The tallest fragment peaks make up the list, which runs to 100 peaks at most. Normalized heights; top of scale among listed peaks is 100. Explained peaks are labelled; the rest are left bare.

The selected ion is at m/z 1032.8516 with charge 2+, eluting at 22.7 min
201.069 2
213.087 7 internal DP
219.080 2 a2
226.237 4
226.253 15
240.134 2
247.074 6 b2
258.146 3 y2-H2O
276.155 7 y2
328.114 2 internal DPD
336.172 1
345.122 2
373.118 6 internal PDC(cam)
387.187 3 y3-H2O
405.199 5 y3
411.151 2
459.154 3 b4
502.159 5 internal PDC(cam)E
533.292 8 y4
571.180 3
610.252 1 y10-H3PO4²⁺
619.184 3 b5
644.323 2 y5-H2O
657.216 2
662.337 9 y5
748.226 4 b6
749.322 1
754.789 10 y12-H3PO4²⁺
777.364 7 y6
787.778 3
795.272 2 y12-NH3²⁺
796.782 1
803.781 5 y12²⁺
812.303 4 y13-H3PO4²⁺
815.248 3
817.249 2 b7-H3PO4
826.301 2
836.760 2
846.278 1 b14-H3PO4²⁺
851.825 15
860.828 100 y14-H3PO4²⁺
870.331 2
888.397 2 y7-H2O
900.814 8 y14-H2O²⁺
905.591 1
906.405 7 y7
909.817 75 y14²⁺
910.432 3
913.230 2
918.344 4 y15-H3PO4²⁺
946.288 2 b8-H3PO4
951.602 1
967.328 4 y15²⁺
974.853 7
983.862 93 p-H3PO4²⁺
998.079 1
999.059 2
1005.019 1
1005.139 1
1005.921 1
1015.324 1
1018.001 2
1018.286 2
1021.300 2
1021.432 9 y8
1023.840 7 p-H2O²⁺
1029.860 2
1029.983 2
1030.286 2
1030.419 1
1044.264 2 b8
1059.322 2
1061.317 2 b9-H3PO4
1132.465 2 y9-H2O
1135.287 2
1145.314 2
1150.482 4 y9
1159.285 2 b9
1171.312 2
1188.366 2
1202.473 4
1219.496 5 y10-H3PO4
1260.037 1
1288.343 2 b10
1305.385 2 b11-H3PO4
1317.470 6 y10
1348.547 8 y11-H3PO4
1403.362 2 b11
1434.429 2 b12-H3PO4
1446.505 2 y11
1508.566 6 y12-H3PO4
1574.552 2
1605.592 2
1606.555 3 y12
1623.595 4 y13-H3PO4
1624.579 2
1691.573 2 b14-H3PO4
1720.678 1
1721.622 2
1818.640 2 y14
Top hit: MDPDC(cam)ES(ph)EDEDEKEEK, 99%
Modified residues: carbamidomethylation on C5 and phosphorylation on S7 | Molecular formula: C76H118N19O42PS2 | Precursor mass error: +1.2 ppm | Matched intensity: 80% | Bonds covered: 13 of 15 | Observed mass: 2063.689 Da | Residues the ladder does not order: P3-D4, E15-K16

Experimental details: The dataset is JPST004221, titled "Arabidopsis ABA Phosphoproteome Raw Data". The sample was prepared from Arabidopsis thaliana. Sample details: strain: Col-0; genotype: wild type; material: shoot; treatment: abscisic acid (ABA); dose: 50 µM; time: 90 min; extract: phosphopeptide enrichment (HAMMOC). Protease: trypsin. Instrument: Q Exactive; fragmentation: HCD.